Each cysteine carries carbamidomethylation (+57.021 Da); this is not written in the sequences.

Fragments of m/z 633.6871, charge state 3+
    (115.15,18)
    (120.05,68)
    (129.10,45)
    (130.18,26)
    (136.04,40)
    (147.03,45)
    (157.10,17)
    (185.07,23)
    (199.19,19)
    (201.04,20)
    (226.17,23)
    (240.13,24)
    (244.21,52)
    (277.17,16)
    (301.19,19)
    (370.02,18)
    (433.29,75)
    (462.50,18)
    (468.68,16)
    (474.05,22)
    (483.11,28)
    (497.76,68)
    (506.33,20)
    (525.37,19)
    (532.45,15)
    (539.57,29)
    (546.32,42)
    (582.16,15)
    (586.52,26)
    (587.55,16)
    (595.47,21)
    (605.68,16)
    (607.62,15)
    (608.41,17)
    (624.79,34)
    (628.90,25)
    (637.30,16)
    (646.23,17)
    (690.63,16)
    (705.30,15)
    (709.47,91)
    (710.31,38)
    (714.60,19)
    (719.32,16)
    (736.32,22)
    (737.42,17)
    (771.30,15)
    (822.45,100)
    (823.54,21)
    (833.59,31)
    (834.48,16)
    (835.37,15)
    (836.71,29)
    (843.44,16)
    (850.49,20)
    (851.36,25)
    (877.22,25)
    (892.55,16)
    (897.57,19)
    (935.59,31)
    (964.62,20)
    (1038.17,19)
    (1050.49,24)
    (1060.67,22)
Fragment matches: [(433.29, "y4"), (546.32, "y5 +L"), (709.47, "y6 +Y"), (822.45, "y7 +I"), (935.59, "y8 +L"), (468.68, "y8²⁺"), (637.30, "y11²⁺ +PQL"), (129.10, "b2²⁺ +QK"), (851.36, "b8"), (964.62, "b9 +L"), (483.11, "b9²⁺"), (539.57, "b10²⁺ +L"), (157.10, "y1-H2O"), (240.13, "b2-NH3"), (608.41, "b6-H2O"), (474.05, "b9-H2O²⁺"), (136.04, "immonium Y"), (710.31, "y6 iso1"), (823.54, "y7 iso1")]
Best candidate: QKPGQSPQLLIYLGSNR [99%]
Modified residues: none; Formula: C84H139N25O25; Matched intensity: 40%; Protein match: Immunoglobulin kappa variable 2D-28 (IGKV2D-28, P01615); Precursor neutral mass: 1898.039 Da; Specificity: one end was not made by the enzyme

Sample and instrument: Organism: Homo sapiens. Experimental condition: material: neuron-derived exosomes from blood plasma; clinical group: Parkinson disease; extract: L1CAM immunocapture, S-trap tryptic digest. Protease for the digest: trypsin. Peptides were fragmented with HCD and the spectra were recorded on Orbitrap Fusion. The fragment scans are low resolution (about ±0.5 m/z).